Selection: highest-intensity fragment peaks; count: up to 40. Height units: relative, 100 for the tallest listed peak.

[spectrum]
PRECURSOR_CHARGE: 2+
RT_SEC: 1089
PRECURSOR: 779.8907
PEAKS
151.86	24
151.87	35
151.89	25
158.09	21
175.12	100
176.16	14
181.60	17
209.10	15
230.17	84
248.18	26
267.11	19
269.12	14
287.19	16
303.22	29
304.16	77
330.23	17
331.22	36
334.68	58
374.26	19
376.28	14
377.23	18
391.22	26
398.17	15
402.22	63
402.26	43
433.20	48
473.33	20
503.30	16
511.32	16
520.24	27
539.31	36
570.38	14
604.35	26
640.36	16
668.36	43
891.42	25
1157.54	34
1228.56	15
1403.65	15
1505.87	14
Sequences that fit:
#1 [TMT6plex]-TAHEIMVDEER, firm, 99%
Modifications: a TMT 6/10/11-plex tag on the N-terminus
Error: +0.5 ppm
Backbone bonds with an ion: 8 of 10
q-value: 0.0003
Taxon: Rattus norvegicus
Neutral mass: 1557.767 Da
Order not fixed by the main ion series: M6-D8
Marked peaks:
158.09	y1-NH3
175.12	y1
209.10	int. AH
230.17	intact tag
267.11	int. HE
303.22	a1
304.16	y2
331.22	b1
374.26	a2
391.22	b5 2+
402.26	b2
433.20	y3
511.32	a3
539.31	b3
640.36	a4
668.36	b4
891.42	y7
1228.56	y10

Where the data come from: This sample is of Rattus norvegicus origin. Conditions of this sample: material: whole brain. The proteins were cleaved with trypsin. Instrument: Orbitrap Fusion, HCD.